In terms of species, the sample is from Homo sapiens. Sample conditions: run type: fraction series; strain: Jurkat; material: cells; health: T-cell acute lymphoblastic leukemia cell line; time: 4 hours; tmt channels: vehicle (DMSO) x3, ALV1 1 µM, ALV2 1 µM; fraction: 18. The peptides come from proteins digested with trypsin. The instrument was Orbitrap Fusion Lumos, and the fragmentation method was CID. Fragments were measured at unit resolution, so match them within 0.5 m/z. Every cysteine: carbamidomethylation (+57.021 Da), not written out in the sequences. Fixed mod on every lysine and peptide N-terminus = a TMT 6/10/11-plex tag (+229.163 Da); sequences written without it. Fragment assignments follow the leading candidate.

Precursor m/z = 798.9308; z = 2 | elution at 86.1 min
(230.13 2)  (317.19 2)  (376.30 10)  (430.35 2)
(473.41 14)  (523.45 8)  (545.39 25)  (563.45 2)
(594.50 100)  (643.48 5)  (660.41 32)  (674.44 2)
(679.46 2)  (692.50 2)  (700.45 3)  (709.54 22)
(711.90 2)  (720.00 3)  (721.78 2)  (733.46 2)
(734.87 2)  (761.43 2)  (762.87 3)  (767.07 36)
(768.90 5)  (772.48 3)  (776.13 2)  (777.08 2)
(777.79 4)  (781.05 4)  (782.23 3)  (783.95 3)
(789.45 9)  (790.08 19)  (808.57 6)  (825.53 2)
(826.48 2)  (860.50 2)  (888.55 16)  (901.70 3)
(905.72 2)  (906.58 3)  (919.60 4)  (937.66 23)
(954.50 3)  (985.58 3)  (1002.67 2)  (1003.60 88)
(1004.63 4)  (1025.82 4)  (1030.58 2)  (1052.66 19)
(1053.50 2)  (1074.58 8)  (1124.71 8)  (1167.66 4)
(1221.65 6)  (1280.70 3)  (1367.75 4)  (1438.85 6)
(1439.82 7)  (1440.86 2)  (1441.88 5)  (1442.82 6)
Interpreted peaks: 376.30 is y_1 +K; 523.45 is y_2 +F; 594.50 is y_3 +A; 709.54 is y_4 +N[+0.9840]; 808.57 is y_5 +V; 937.66 is y_6 +E; 1052.66 is y_7 +D; 1167.66 is y_8 +D; 1280.70 is y_9 +L; 317.19 is b_1 +S; 430.35 is b_2 +L; 545.39 is b_3 +D; 660.41 is b_4 +D; 789.45 is b_5 +E; 888.55 is b_6 +V; 1003.60 is b_7 +N[+0.9840]; 1074.58 is b_8 +A; 1221.65 is b_9 +F; 692.50 is y_4-NH3; 919.60 is y_6-H2O; 772.48 is b_5-NH3; 985.58 is b_7-H2O; 761.43 is a_5; 860.50 is a_6; 790.08 is prec-H2O^2+; 1004.63 is b_7 M+1; 1053.50 is y_7 M+1
Likeliest peptide: SLDDEVN[+0.9840]AFK
Probability: 0.99
Modifications: deamidation on N7
Chemical formula: C65[13C]8H115N13[15N]2O24
Theoretical neutral mass: 1595.8448 Da
Precursor error: +1.4 ppm
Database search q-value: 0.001
From protein: Septin-6 (SEPTIN6, Q14141)
Location: 388-397
Protein's organism: Homo sapiens
Precursor neutral mass: 1595.847 Da
Stretches of unproven order: none